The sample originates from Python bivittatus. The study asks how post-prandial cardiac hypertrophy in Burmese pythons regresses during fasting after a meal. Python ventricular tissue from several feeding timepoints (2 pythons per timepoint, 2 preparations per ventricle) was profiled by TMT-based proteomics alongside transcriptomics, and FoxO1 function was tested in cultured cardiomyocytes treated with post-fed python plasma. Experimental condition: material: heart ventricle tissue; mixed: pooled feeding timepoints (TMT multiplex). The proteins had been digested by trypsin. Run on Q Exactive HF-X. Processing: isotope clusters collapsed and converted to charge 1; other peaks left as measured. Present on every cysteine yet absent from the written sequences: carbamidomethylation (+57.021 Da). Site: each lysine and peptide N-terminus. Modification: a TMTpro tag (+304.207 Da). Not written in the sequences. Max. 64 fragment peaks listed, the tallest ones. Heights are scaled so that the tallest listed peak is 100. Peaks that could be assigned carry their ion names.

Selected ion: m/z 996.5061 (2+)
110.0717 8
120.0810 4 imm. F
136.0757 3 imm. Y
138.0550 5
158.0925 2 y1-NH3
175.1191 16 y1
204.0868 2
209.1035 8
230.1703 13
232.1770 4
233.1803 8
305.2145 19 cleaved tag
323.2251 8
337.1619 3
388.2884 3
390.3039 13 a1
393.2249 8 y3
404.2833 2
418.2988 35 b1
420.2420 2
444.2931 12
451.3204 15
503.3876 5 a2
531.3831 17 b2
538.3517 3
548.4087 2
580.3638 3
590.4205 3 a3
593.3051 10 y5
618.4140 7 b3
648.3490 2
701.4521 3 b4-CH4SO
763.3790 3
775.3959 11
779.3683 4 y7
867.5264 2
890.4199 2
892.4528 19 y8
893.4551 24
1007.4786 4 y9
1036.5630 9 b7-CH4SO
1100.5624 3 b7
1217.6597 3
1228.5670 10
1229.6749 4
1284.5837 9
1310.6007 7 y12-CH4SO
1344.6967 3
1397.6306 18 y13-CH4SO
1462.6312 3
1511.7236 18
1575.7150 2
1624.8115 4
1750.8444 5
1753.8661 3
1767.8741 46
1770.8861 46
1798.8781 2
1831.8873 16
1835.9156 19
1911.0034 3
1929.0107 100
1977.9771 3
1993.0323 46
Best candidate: LISM[+15.9949]GYDLGEAEFAR
Confidence: near certain, 99%
Mods: oxidation on M4
Formula: C82[13C]7H139N19[15N]2O28S
Mass error: -0.9 ppm
Backbone bonds with an ion: 9 of 14
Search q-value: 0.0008
Source protein: Alpha-actinin-2 (LOC103049266, A0A9F2WJN7)
Location: 710-724
Observed mass: 1990.998 Da
Termini: one end was not made by the enzyme